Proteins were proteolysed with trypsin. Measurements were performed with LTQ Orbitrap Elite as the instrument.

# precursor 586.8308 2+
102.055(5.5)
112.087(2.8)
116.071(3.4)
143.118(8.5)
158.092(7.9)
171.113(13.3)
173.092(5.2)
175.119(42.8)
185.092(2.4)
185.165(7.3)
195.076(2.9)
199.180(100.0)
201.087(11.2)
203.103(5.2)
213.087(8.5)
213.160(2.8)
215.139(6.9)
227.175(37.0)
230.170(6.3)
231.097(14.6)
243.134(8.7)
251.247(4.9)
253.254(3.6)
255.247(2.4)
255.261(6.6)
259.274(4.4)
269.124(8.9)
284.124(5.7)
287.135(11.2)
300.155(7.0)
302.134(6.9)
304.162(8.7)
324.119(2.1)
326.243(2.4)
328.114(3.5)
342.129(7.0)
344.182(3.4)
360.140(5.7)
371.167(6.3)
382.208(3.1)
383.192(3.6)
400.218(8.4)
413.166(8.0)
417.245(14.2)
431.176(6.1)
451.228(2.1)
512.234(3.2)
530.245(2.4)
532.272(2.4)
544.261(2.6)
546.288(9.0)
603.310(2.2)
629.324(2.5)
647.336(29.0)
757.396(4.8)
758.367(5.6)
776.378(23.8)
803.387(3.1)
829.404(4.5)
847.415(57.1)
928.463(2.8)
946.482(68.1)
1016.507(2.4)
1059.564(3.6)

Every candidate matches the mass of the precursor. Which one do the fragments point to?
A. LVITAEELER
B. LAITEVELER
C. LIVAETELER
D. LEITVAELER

The answer is C, LIVAETELER. Ion types: b and y; matched: 8 for A, 5 for B, 11 for C and 6 for D.

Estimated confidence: confident, 99%
Identified fragments: y1 = 175.119 | y2 = 304.162 | y3 = 417.245 | y4 = 546.288 | y5 = 647.336 | y6 = 776.378 | y7 = 847.415 | y8 = 946.482 | y9 = 1059.564 | b2 = 227.175 | b3 = 326.243 | y1-NH3 = 158.092 | y2-NH3 = 287.135 | y3-NH3 = 400.218 | y5-H2O = 629.324 | y6-H2O = 758.367 | y7-H2O = 829.404 | a2 = 199.180 | int VA-CO = 143.118 | int VA = 171.113 | int AE-CO = 173.092 | int IV-CO = 185.165 | int AE = 201.087 | int ET-CO = 203.103 | int ET-H2O = 213.087 | int IV = 213.160 | int EL-CO = 215.139 | int ET = 231.097 | int EL = 243.134 | int AET-H2O = 284.124 | int VAE = 300.155 | int AET = 302.134 | int ETE-H2O = 342.129 | int TEL = 344.182 | int ETE = 360.140 | int AETE = 431.176 | imm. E = 102.055 | imm. R-NH3 = 112.087